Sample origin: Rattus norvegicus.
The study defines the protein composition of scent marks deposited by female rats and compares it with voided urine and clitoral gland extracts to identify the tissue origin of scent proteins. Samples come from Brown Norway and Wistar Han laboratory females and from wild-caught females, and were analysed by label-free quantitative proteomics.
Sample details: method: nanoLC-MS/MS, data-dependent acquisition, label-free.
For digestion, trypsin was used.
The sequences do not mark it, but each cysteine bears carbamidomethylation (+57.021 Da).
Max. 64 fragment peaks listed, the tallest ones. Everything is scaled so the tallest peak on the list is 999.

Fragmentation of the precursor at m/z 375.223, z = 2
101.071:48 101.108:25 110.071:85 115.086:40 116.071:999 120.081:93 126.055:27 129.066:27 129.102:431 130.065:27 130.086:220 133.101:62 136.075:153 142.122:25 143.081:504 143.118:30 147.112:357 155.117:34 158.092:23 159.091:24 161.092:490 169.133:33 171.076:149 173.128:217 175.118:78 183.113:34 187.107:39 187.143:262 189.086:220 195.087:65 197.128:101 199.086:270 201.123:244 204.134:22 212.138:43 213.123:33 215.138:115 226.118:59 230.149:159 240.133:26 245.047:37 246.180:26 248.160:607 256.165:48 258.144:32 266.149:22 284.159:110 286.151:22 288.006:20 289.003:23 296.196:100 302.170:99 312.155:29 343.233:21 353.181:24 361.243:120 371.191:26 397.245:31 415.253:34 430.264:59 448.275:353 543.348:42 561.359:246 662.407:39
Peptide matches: {"STLSLTK": "very strong, 99%"}
Mods: none
Molecular formula: C32H60N8O12
Theoretical neutral mass: 748.4331 Da
Intensity explained: 59%
Bonds covered: 6 of 6
Observed mass: 748.431 Da
Ion assignments: 101.108 is Imm-K, 129.102 is y1-H2O, 130.086 is y1-NH3, 147.112 is y1, 161.092 is a2, 171.076 is b2-H2O, 173.128 is LS-CO internal, 183.113 is LS-H2O internal, 187.143 is TL-CO internal, 189.086 is b2, 197.128 is TL-H2O internal, 201.123 is LS internal, 215.138 is TL internal, 230.149 is y2-H2O, 248.160 is y2, 284.159 is b3-H2O, 302.170 is b3, 343.233 is y3-H2O, 361.243 is y3, 371.191 is b4-H2O, 415.253 is TLSL internal, 430.264 is y4-H2O, 448.275 is y4, 543.348 is y5-H2O, 561.359 is y5, 662.407 is y6